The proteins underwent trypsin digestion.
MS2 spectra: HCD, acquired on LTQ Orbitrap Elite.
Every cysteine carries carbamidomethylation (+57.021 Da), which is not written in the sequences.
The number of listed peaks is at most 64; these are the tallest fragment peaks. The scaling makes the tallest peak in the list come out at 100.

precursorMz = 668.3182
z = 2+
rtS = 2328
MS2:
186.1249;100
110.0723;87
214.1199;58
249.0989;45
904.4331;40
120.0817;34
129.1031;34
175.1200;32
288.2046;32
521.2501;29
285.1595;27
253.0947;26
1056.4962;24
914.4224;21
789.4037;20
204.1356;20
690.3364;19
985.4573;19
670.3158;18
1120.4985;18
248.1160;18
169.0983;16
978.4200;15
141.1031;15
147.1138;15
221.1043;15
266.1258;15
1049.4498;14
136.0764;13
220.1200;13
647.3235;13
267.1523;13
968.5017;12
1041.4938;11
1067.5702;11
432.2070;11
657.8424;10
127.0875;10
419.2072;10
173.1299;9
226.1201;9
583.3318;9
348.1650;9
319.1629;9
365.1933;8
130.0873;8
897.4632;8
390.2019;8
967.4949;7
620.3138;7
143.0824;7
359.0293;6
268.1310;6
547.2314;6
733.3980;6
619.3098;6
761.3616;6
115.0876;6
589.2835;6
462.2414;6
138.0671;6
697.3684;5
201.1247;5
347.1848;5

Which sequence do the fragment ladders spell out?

The neutral mass of the precursor (m/z 668.3182, 2+) is 1334.622 Da.

Stepping through the y ions from the C-terminus, beginning from water plus a proton (19.018):
y1 175.1200: +156.1022 = R
y 589.2835: +414.1635 = an unresolved gap
y 690.3364: +101.0529 = T
y 789.4037: +99.0673 = V
y 904.4331: +115.0294 = D
y 1041.4938: +137.0607 = H
Last y -> MH+ (whole peptide): 294.14 = maybe F + F

b ladder, starting at 1.007 for a proton, read from the N-terminus:
b 432.2070: +431.1997 = an unresolved gap
b 547.2314: +115.0244 = D

From these steps alone: (294.14 Da)HDVT(414.1635 Da)R.

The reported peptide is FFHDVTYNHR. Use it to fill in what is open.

294.14 = FF (calculated 294.137)
414.1635 = YNH (calculated 414.165)
Whole peptide: calculated 1334.616 Da, measured 1334.622.

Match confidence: confident
Peak annotations: 110.0723 -> immonium H | 120.0817 -> immonium F | 136.0764 -> immonium Y | 175.1200 -> y1 | 267.1523 -> a2 | 432.2070 -> b3 | 521.2501 -> y8^2 | 547.2314 -> b4 | 589.2835 -> y4 | 690.3364 -> y5 | 789.4037 -> y6 | 904.4331 -> y7 | 1041.4938 -> y8